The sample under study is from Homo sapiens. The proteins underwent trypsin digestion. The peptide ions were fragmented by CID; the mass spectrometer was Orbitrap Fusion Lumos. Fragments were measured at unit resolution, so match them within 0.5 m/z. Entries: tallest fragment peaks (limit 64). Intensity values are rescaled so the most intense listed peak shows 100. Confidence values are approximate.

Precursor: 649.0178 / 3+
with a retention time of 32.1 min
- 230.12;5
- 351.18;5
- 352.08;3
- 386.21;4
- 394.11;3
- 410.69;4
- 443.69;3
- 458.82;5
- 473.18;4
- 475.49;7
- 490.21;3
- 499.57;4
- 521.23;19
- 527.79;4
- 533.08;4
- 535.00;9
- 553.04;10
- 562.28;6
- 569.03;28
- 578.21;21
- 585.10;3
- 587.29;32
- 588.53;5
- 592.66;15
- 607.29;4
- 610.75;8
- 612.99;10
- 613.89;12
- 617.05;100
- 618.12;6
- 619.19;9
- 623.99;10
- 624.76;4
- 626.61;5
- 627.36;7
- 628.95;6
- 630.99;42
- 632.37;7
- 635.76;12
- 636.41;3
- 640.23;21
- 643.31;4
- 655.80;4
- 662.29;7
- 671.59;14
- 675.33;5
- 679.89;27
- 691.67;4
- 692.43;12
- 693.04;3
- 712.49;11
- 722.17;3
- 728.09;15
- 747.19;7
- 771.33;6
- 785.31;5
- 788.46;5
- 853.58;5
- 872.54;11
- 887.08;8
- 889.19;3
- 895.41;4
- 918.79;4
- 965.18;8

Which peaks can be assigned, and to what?
490.21 (y2+) | 587.29 (y3+) | 635.76 (y7++) | 692.43 (y8++) | 728.09 (y9++) | 553.04 (y11+++) | 872.54 (y12++) | 562.28 (b6+) | 675.33 (b7+) | 679.89 (b11++)

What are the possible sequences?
{"NSSDSAIDNPK[+229.1629]PNK[+229.1629]": "99%"}

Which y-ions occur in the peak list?
y2, y3, y7, y8, y9, y11 and y12.